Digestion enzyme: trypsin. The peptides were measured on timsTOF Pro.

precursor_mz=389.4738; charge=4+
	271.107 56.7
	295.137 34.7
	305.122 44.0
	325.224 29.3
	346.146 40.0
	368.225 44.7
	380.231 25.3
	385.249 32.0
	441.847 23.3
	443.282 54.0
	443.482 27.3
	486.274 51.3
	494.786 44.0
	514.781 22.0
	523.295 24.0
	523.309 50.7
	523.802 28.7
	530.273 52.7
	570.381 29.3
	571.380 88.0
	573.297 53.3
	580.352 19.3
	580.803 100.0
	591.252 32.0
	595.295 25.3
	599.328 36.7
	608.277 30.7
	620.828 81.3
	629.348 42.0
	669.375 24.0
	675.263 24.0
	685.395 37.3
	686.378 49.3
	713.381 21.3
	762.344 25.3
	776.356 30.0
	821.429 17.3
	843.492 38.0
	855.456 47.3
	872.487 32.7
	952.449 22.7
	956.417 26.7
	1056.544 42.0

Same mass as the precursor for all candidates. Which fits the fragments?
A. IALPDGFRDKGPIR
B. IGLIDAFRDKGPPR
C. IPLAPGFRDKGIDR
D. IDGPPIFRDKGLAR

Candidate A. b and y ions matched to peaks: 7 for A, 1 for B, 1 for C and 0 for D.

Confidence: very strong
What each peak is: y10^2 at 580.803 | y11-NH3^2 at 620.828 | y8-NH3^2 at 486.274 | y3-NH3 at 368.225 | y8^2 at 494.786 | y11^2 at 629.348 | y6 at 685.395 | y3 at 385.249 | y5 at 570.381 | y9^2 at 523.295 | y9-NH3^2 at 514.781